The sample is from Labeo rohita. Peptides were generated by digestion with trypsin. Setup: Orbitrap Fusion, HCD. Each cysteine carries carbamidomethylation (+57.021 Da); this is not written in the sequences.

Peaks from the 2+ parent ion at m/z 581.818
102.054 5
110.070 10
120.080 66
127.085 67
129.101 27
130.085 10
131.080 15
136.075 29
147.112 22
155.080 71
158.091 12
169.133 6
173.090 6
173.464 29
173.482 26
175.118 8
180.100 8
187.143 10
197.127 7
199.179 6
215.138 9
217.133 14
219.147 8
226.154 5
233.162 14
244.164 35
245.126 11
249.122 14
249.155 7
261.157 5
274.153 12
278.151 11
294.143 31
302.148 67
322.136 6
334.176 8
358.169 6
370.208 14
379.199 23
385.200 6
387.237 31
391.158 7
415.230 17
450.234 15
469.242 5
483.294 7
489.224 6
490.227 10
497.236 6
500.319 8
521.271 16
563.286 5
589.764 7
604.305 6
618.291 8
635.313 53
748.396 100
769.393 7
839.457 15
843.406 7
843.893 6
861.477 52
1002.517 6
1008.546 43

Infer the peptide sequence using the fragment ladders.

Precursor m/z = 581.818, charge = 2+, neutral mass = 1161.621 Da.

y fragments, read from the C-terminus, starting with one water and one proton (19.018):
y1 147.112: +128.094 = K
y2 278.151: +131.039 = M
y3 379.199: +101.048 = T
y4 450.234: +71.035 = A
y5 521.271: +71.037 = A
y6 635.313: +114.042 = N
y7 748.396: +113.083 = L/I
y8 861.477: +113.081 = L/I
y9 1008.546: +147.069 = F
Taking the last y ion from MH+ leaves 154.08 = a mass that would fit G + P

Starting from a proton (1.007), the b series reads from the N-terminus:
b2 155.080: +154.073 = a mass that would fit G + P
b3 302.148: +147.068 = F
b4 415.230: +113.082 = L/I

Combined: [gap 154.073]FLLNAATMK. These steps give only the mass of each gap. Each L may be isoleucine.

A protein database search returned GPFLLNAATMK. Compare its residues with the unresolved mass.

GP accounts for the 154.073 gap (calc. 154.074).
Its calculated mass is 1161.622 Da, and the precursor gives 1161.621.

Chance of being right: 99%
Peaks accounted for:
ion	m/z
y7	748.40
b2	155.08
b3	302.15
a2	127.09
Imm-F	120.08
y6	635.31
y8	861.48
y9	1008.55
a4	387.24
y1-H2O	129.10
y3	379.20
y1	147.11
b4	415.23
y5	521.27
y4	450.23
int. PF-CO	217.13
int. FL-CO	233.16
int. LNAA	370.21
a3	274.15
int. PF	245.13
y2	278.15
y1-NH3	130.09
y6-NH3	618.29
int. NAAT	358.17
int. AT	173.09
int. FL	261.16